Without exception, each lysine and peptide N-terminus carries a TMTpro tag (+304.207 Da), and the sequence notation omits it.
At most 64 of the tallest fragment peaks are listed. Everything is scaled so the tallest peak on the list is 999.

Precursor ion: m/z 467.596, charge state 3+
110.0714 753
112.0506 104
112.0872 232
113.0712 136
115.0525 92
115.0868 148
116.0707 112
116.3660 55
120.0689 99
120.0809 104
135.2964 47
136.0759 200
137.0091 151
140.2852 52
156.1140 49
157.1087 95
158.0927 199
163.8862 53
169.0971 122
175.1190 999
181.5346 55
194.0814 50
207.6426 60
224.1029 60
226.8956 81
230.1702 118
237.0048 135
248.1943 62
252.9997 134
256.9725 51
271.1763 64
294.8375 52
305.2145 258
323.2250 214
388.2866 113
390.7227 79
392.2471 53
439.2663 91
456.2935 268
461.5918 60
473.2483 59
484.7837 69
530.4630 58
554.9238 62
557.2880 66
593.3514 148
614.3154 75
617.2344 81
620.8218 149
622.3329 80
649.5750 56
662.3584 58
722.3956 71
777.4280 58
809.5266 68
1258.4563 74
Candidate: SMREHPALR 99%
Monoisotopic mass: 1399.7679 Da
Bonds covered: 6 of 8
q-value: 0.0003
Organism: Homo sapiens
Neutral mass: 1399.766 Da
Residues the ladder does not order: M2-R3, P6-A7
Identified fragments: 175.1190 = y1, 110.0714 = H immonium, 456.2935 = y4, 305.2145 = intact tag, 112.0872 = R-NH3 immonium, 158.0927 = y1-NH3, 593.3514 = y5, 169.0971 = internal PA, 157.1087 = y1-H2O, 439.2663 = y4-NH3, 722.3956 = y6, 557.2880 = b7++, 271.1763 = y2-NH3, 461.5918 = precursor-H2O+++, 473.2483 = b5++, 662.3584 = b3-NH3, 392.2471 = b1

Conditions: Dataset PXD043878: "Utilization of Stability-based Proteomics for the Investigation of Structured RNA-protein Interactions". Sample from Homo sapiens. Recorded for this sample: strain: LNCaP; material: nuclear lysate. Proteins were digested with trypsin. The measurements used Orbitrap Exploris 480 as the mass spectrometer and HCD for fragmentation.